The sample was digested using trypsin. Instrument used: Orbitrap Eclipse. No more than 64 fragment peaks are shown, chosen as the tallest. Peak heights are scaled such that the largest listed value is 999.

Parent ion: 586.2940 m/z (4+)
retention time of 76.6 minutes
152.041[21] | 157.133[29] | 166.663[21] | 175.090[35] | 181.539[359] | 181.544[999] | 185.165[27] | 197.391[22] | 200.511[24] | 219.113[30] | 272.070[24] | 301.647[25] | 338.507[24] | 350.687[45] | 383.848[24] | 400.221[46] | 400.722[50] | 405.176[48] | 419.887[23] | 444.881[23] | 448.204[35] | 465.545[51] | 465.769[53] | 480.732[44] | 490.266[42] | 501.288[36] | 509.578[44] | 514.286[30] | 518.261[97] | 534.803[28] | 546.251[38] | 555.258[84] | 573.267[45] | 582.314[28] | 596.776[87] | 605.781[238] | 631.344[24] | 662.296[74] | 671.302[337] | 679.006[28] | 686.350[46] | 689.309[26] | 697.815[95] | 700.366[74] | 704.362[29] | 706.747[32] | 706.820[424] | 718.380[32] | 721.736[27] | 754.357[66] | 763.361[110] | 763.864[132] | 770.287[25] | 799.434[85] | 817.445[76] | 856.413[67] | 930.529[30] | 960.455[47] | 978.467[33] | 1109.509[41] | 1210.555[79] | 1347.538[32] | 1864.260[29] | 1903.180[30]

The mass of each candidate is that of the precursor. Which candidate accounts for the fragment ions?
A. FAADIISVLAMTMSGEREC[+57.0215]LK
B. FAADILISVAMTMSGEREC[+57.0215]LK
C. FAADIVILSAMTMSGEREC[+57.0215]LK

A, sequence FAADIISVLAMTMSGEREC[+57.0215]LK.

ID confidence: firm
Fragment assignments: 978.467 [y8], 1109.509 [y9], 555.258 [y9²⁺], 1210.555 [y10], 605.781 [y10²⁺], 671.302 [y11²⁺], 706.820 [y12²⁺], 763.361 [y13²⁺], 856.413 [y15²⁺], 219.113 [b2], 405.176 [b4], 518.261 [b5], 631.344 [b6], 718.380 [b7], 817.445 [b8], 930.529 [b9], 960.455 [y8-H2O], 480.732 [y8-H2O²⁺], 546.251 [y9-H2O²⁺], 596.776 [y10-H2O²⁺], 662.296 [y11-H2O²⁺], 697.815 [y12-H2O²⁺], 754.357 [y13-H2O²⁺], 700.366 [b7-H2O], 799.434 [b8-H2O], 490.266 [a5], 763.864 [y13²⁺ M+1]